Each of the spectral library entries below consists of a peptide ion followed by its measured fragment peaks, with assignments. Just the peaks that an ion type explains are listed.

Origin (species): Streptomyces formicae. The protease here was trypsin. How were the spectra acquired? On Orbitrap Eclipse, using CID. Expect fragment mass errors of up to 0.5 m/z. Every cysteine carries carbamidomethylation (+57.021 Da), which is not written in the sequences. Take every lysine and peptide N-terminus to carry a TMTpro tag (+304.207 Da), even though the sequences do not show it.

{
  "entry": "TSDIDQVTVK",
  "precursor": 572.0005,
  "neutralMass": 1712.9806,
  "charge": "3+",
  "masses": [451.31, 452.32, 482.73, 532.31, 550.40, 566.05, 582.77, 623.49, 632.30, 651.45, 652.40, 721.42, 836.40, 964.54, 1063.53],
  "heights": [58, 5, 8, 33, 11, 3, 12, 100, 17, 16, 3, 3, 2, 4, 1],
  "annotation": ["y1", "y1 13C", "b6(2+)", "b7(2+)", "y2", "parent-H2O(3+)", "b8(2+)", "b9-H2O(2+)", "b9(2+)", "y3", "y3 13C", "b4", "b5", "b6", "b7"]
}
Conf.: 0.99

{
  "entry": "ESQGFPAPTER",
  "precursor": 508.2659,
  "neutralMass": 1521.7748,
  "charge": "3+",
  "masses": [335.65, 353.70, 409.25, 427.23, 437.63, 475.68, 573.38, 670.37, 671.30, 706.37, 707.37, 853.42, 854.37],
  "heights": [47, 14, 3, 94, 3, 9, 2, 100, 27, 37, 7, 20, 4],
  "annotation": ["y6(2+)", "b4(2+)", "y7(2+)", "b5(2+)", "y8(2+)", "b6(2+)", "y5", "y6", "y6 13C", "b4", "b4 13C", "b5", "b5 13C"]
}
Conf.: 0.99

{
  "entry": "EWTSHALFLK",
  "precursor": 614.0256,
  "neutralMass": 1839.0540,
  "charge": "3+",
  "masses": [451.29, 452.25, 473.27, 508.74, 560.51, 564.42, 565.42, 638.82, 695.34, 711.47, 712.44, 721.36, 808.38, 824.55, 825.57, 895.58, 896.58, 945.46],
  "heights": [37, 6, 23, 64, 4, 40, 100, 45, 21, 38, 10, 2, 7, 22, 6, 9, 3, 2],
  "annotation": ["y1", "y1 13C", "b5(2+)", "b6(2+)", "y7(2+)", "y2", "b7(2+)", "b8(2+)", "b9(2+)", "y3", "y3 13C", "b3", "b4", "y4", "y4 13C", "y5", "y5 13C", "b5"]
}
Conf.: 0.99

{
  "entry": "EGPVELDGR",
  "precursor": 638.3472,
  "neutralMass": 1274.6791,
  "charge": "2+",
  "masses": [232.11, 434.25, 491.31, 589.24, 629.36, 816.51, 842.47, 929.55, 1044.55],
  "heights": [23, 12, 4, 9, 100, 15, 12, 5, 68],
  "annotation": ["y2", "b1", "b2", "y5", "parent-H2O(2+)", "b5", "y8", "b6", "b7"]
}
Conf.: 0.99